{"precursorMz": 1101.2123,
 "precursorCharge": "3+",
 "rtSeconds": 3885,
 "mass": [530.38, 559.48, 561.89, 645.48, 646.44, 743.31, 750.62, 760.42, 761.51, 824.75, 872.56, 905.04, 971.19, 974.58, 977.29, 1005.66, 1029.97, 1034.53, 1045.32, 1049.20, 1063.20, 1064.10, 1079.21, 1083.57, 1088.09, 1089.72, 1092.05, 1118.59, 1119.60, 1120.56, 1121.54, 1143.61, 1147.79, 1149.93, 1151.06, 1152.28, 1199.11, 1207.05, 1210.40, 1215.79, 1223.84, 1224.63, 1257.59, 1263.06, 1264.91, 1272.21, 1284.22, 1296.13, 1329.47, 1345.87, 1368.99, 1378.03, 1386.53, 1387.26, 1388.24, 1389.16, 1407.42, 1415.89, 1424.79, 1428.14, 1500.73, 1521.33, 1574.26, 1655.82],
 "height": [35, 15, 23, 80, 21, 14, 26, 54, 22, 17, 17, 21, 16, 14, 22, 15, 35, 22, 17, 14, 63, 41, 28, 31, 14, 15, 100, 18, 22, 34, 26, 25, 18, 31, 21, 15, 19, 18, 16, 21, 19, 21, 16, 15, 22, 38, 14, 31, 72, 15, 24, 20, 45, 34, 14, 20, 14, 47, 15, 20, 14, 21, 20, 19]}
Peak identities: 530.38 = y5 | 645.48 = y6 | 760.42 = y7 | 750.62 = y14^2+ | 1092.05 = y21^2+ | 1149.93 = y22^2+ | 1063.20 = y30^3+ | 1119.60 = b10 | 1329.47 = b25^2+ | 872.56 = b8-17 | 1500.73 = b14-18 | 743.31 = y7-17 or b7-18 | 1386.53 = y13 or b26^2+ | 646.44 = y6 13C
What it could be:
1) N[Deamidated]GFIQSLKDDPSQSANVLGEAQKLN[Deamidated]DSQAPK, probability 0.30
2) N[Deamidated]GFIQSLKDDPSQSANVLGEAQ[Deamidated]KLNDSQAPK, probability 0.30
3) N[Deamidated]GFIQSLKDDPSQSAN[Deamidated]VLGEAQKLNDSQAPK, probability 0.10
4) N[Deamidated]GFIQSLKDDPSQSANVLGEAQKLNDSQ[Deamidated]APK, probability 0.05
5) something unlisted, probability 0.25
Positional isomers that this scan does not fully resolve.

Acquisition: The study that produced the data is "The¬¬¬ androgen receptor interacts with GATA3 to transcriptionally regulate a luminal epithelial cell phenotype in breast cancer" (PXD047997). The sample was sourced from Homo sapiens. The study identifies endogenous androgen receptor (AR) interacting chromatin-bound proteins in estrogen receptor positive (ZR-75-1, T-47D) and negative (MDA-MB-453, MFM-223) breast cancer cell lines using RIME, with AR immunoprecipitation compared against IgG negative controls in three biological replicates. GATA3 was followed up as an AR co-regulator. Conditions of this sample: material: breast cancer cell line chromatin; extract: chromatin immunoprecipitation (RIME). Protease: trypsin. MS/MS on LTQ Orbitrap Velos, fragmentation by CID. Fragments were measured at unit resolution, so match them within 0.5 m/z.